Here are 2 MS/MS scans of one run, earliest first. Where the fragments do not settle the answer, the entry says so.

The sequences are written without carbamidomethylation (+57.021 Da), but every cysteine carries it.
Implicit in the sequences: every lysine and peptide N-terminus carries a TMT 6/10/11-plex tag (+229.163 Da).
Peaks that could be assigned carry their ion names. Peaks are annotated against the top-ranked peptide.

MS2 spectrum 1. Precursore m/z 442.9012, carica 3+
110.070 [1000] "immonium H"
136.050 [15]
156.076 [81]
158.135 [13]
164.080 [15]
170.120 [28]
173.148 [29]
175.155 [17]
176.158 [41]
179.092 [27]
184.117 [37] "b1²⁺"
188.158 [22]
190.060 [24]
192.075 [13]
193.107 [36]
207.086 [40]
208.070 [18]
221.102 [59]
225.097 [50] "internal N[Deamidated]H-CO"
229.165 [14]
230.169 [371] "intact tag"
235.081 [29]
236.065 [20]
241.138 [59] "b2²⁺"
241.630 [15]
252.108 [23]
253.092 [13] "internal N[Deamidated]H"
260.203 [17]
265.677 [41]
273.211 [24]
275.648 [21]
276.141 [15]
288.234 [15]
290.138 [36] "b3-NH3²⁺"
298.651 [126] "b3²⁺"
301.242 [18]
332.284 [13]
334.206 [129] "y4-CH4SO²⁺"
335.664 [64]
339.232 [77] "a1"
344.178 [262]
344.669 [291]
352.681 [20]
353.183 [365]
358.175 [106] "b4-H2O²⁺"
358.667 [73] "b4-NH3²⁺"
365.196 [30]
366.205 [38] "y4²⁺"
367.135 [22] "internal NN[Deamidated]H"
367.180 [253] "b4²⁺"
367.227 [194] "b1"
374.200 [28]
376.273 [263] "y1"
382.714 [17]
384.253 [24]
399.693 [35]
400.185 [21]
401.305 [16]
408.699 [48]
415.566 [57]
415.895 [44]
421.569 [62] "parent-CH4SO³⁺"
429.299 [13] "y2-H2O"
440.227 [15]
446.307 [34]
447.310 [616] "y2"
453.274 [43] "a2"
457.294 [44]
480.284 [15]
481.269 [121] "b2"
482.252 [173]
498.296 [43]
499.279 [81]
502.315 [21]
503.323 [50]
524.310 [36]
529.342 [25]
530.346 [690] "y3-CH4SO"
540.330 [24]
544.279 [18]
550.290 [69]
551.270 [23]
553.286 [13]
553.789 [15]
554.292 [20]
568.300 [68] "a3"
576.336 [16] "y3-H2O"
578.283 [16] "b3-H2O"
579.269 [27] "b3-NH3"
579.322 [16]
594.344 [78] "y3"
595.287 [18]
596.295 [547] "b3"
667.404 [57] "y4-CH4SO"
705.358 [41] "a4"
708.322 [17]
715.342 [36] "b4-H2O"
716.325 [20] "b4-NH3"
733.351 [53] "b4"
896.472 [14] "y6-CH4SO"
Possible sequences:
1. HNN[Deamidated]HM[Oxidation]AK | low
2. HN[Deamidated]NHM[Oxidation]AK | low
Too few site-determining ions to place the modification firmly.

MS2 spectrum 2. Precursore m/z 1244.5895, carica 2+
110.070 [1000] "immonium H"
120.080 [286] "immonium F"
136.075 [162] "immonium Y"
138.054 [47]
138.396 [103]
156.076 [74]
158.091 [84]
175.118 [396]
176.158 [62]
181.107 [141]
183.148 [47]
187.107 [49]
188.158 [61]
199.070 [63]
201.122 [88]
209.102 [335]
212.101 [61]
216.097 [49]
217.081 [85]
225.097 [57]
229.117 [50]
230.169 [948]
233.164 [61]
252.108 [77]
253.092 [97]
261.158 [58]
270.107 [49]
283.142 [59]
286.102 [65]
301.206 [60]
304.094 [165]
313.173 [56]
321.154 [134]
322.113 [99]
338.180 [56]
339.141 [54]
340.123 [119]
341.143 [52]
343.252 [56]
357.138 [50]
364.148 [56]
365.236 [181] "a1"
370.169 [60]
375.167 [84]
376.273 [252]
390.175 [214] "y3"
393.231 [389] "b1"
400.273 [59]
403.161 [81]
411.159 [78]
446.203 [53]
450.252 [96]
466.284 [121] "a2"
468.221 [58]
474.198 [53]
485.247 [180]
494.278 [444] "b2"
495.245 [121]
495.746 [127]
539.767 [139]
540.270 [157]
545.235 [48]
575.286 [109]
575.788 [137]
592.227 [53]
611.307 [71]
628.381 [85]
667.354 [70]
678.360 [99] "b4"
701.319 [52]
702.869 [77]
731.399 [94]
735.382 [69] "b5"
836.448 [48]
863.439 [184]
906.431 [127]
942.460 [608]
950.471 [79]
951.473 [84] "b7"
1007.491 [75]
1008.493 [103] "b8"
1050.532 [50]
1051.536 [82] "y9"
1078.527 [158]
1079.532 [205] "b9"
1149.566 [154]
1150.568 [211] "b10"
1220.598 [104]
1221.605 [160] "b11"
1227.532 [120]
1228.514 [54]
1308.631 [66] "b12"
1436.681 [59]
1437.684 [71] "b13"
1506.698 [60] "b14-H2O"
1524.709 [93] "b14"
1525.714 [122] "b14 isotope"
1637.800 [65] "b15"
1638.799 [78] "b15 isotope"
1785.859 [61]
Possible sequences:
1. YTPSGQ[Deamidated]SGAAASESLFISNHAY | low

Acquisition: Protease: trypsin. Precursors were fragmented using HCD.